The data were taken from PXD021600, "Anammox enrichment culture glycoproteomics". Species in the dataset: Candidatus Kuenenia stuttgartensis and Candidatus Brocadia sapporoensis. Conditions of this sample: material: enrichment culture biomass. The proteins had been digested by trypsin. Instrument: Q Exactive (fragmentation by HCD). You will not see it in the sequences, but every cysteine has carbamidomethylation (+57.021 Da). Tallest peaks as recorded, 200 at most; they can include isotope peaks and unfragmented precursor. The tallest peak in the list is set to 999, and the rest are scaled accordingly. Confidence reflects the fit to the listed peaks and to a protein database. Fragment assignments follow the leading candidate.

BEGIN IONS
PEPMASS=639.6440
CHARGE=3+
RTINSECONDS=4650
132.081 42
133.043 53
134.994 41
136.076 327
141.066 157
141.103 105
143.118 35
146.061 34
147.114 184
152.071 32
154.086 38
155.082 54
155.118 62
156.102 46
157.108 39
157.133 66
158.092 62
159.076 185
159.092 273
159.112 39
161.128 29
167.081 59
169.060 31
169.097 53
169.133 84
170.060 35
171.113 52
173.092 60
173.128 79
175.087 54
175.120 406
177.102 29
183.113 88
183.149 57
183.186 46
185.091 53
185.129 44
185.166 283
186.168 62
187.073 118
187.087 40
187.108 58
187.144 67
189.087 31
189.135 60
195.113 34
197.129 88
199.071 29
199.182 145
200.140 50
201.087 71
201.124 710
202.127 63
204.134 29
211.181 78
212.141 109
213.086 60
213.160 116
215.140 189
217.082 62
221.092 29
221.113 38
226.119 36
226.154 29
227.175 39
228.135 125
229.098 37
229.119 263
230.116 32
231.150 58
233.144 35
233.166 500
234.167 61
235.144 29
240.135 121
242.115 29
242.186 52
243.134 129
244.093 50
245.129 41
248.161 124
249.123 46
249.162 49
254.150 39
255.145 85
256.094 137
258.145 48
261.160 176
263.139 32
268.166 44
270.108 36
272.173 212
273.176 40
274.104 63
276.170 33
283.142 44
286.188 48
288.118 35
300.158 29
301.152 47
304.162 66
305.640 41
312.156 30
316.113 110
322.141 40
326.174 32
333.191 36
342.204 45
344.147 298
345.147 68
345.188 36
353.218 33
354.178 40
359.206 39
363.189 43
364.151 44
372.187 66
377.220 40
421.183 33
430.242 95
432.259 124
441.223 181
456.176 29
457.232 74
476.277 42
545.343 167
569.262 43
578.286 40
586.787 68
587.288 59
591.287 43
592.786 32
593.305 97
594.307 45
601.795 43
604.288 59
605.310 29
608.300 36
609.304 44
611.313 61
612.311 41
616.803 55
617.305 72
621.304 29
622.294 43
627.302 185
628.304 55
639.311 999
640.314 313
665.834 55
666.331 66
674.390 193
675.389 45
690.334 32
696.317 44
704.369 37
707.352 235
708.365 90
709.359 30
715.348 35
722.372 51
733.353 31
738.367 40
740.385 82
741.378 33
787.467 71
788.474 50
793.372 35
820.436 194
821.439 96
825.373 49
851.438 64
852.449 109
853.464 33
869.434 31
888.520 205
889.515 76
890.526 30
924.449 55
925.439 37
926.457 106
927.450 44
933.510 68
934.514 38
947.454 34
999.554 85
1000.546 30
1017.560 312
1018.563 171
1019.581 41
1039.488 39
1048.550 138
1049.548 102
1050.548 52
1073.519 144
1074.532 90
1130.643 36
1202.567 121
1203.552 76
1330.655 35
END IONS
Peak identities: {"175.120": "y1+ +R", "304.162": "y2+ +E", "441.223": "y3+ +H", "221.113": "y3++", "627.302": "y4+ +W", "740.385": "y5+ +L", "869.434": "y6+ +E", "926.457": "y7+ +G", "1073.519": "y8+ +F", "1202.567": "y9+ +E", "1330.655": "y10+ +K", "665.834": "y10++", "722.372": "y11++ +I", "159.076": "b2+ +GT", "274.104": "b3+ +D", "157.108": "y1-H2O+", "158.092": "y1-NH3+", "305.640": "y4-NH3++", "592.786": "y9-H2O++", "141.066": "b2-H2O+", "256.094": "b3-H2O+", "456.176": "b5-H2O+", "569.262": "b6-H2O+", "159.092": "Imm-W", "628.304": "y4+ 13C", "666.331": "y10++ 13C", "1074.532": "y8+ 13C"}
Candidate: GTDAEIKEFGELWHER
Probability correct: 0.99
Calculated monoisotopic mass: 1915.9064 Da; Error: +1.9 ppm; Explained intensity: 16%; Backbone bonds with an ion: 13 of 15; Neutral mass: 1915.910 Da; Stretches of unproven order: G1-T2, A4-E5